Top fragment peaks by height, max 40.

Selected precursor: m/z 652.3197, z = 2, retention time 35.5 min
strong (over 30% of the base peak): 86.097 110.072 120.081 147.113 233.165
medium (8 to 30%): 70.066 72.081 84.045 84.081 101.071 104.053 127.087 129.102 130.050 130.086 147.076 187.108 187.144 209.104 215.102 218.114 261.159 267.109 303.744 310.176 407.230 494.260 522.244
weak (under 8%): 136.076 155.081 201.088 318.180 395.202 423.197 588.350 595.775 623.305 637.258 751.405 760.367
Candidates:
1) LFGPEHESPYK: 99%
Molecular formula: C61H86N14O18 | Calculated monoisotopic mass: 1302.6245 Da | Error: +0.3 ppm | Share of listed intensity explained: 77% | Bonds covered: 9 of 10 | Source protein: Histidine--tRNA ligase (hisS, A0ABN9YIN2) | Residues: 109-119 | Residues whose order the peaks leave open: P4-E5
Ions assigned: immonium P (70.066), immonium E-18 (84.045), immonium K-17 (84.081), immonium L/I (86.097), immonium H (110.072), immonium F (120.081), internal-GP-28 (127.087), y1-18 (129.102), y1-17 (130.086), immonium Y (136.076), y1 (147.113), internal-GP (155.081), a2 (233.165), b2 (261.159), internal-EH (267.109), y2 (310.176), b3 (318.180), y3 (407.230), y4 (494.260), y9^2+ (522.244), y10^2+ (595.775), y5 (623.305), y6 (760.367)

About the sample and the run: Material from Fructobacillus tropaeoli was analysed. Cell-free extract separated by SEC (Superdex 200) with ICP-MS detection of Se; main peak collected, reduced (DTT), alkylated (iodoacetamide), trypsin digested on filter; nanoLC C18 90 min gradient, Q Exactive HF MS/MS. Conditions of this sample: strain: CRL 2034; material: cell-free extract; medium: MRSf; time: 24 h growth; extract: size-exclusion chromatography selenium peak fraction, trypsin digest. The proteins had been digested by trypsin. Instrument used: Q Exactive HF. Fragmentation used: HCD.